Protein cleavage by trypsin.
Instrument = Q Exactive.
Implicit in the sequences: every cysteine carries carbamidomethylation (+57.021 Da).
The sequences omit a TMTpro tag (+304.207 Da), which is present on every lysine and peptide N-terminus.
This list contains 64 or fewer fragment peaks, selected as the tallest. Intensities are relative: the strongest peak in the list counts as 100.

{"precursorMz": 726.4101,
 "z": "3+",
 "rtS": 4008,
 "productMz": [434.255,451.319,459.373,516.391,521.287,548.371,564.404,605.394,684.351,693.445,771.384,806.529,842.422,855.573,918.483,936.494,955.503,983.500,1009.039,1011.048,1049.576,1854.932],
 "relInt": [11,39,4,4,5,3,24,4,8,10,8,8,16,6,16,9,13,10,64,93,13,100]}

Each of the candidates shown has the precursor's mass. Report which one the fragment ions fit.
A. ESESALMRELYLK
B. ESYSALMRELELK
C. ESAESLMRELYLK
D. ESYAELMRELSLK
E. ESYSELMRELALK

B (ESYSALMRELELK).

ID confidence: high, 99%
Fragment assignments:
- b(1), 434.255
- y(1), 451.319
- b(2), 521.287
- y(2), 564.404
- b(3), 684.351
- y(3), 693.445
- b(4), 771.384
- y(4), 806.529
- b(5), 842.422
- b(6), 955.503